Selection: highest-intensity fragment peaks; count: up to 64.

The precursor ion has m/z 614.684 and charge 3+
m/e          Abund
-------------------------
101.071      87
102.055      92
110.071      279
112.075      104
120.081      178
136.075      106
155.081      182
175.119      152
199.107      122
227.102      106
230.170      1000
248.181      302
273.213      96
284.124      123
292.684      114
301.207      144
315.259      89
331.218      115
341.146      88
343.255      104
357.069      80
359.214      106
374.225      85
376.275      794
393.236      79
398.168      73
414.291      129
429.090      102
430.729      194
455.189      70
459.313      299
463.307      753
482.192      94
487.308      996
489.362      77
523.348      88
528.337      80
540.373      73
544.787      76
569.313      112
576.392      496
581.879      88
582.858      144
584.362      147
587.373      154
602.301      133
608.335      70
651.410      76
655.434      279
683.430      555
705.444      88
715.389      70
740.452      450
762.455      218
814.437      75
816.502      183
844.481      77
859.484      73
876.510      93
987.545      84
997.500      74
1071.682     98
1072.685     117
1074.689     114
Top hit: [TMT6plex]-SGLPVGPENGELSK[TMT6plex]
Reliability: 99%
Alternative assignments: n/a
Chemical formula: C75[13C]8H138N18[15N]2O26; Share of listed intensity explained: 59%; Backbone bonds with an ion: 11 of 13; Observed mass: 1841.030 Da
Ion assignments: {"102.055": "imm. E", "155.081": "int GP", "199.107": "int PE-CO", "227.102": "int PE", "230.170": "cleaved tag", "284.124": "int GPE", "341.146": "int PEN", "374.225": "b2", "376.275": "y1", "398.168": "int GPEN", "459.313": "a3", "463.307": "y2", "487.308": "b3", "576.392": "y3", "584.362": "b4", "655.434": "a5", "683.430": "b5", "705.444": "y4", "740.452": "b6", "762.455": "y5", "876.510": "y6"}

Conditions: Sample from Rattus norvegicus. Sample details: strain: INS-1E; material: cell lysate; medium: Krebs-Ringer bicarbonate HEPES buffer; multiplexed conditions: high glucose 16.7 mM and low glucose 2.5 mM at 5, 30 and 60 min. Digestion: trypsin. The experiment used LTQ Orbitrap Elite as its mass spectrometer.